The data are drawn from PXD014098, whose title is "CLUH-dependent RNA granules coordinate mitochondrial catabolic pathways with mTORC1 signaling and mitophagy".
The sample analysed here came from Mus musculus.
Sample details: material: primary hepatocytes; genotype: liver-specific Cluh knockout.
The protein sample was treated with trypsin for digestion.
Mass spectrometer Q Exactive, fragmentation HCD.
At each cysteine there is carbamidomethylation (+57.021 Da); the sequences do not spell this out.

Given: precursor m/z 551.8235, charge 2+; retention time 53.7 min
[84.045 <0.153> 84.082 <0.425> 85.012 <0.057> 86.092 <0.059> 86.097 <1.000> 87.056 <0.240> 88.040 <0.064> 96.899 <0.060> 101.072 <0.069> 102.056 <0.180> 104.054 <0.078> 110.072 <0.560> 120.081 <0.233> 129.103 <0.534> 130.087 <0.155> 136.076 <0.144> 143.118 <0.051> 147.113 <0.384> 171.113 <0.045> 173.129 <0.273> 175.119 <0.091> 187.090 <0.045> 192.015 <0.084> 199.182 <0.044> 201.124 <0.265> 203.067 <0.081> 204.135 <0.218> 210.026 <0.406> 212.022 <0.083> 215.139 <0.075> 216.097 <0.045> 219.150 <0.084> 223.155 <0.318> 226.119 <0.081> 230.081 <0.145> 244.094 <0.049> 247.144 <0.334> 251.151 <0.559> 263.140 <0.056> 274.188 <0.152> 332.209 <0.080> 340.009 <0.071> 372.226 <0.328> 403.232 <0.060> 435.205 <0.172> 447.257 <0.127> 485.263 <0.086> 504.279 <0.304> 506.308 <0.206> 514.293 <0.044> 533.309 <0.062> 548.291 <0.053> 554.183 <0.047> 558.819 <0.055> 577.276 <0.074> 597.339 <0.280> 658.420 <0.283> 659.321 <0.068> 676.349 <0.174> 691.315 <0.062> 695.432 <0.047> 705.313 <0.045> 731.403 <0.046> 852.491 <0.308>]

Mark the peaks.
147.113 y1 | 204.135 y2 | 372.226 y4 | 597.339 y6 | 852.491 y9 | 251.151 b2 | 506.308 b5 | 129.103 y1-H2O | 130.087 y1-NH3 | 332.209 b3-H2O | 223.155 a2 | 226.119 internal PAG | 84.045 imm(Q-NH3) | 84.082 imm(K-NH3) | 86.097 imm(L/I) | 101.072 imm(Q) | 110.072 imm(H)

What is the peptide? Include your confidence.
HLVGVPQPAGK
Assignment confidence: very strong, 99%

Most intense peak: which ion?
That's imm(L/I) at m/z 86.097, in other words the immonium ion of leucine or isoleucine.

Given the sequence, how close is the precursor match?
Theoretical m/z 551.8220; mass error +2.7 ppm.